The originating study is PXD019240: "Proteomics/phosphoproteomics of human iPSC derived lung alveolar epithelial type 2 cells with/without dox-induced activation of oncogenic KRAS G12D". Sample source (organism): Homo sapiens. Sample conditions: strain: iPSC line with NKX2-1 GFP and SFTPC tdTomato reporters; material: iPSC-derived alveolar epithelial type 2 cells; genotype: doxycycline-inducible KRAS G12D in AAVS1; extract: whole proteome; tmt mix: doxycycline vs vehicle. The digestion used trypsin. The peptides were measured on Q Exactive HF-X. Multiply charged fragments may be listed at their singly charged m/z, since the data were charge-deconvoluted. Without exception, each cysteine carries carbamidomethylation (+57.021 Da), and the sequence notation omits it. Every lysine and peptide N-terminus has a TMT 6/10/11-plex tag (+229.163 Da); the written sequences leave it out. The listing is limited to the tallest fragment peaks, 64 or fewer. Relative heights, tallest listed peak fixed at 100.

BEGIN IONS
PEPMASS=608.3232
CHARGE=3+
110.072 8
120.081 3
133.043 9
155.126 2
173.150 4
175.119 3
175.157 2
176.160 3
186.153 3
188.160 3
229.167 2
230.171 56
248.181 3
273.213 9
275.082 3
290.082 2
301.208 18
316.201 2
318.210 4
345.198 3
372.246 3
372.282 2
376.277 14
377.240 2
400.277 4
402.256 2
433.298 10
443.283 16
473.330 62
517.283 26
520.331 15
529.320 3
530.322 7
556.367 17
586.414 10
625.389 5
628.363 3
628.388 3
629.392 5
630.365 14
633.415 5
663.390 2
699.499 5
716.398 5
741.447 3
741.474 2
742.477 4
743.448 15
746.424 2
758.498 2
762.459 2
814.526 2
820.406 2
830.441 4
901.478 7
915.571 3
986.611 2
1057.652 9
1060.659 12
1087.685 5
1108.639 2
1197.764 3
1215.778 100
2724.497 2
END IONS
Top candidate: AAALCNACELSGK, probability 99%
Precursor error: -0.3 ppm
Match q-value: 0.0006
Source protein: Trafficking protein particle complex subunit 11 (TRAPPC11, Q7Z392)
Species: Homo sapiens
Observed mass: 1821.948 Da
Stretches of unproven order: none
Ion assignments:
- y(1), 376.277
- y(2), 433.298
- y(3), 520.331
- y(4), 633.415
- y(5), 762.459
- b(1), 301.208
- b(2), 372.246
- b(3), 443.283
- b(4), 556.367
- b(5), 716.398
- b(6), 830.441
- b(7), 901.478
- a(1), 273.213
- immonium C(cam), 133.043
- intact tag, 230.171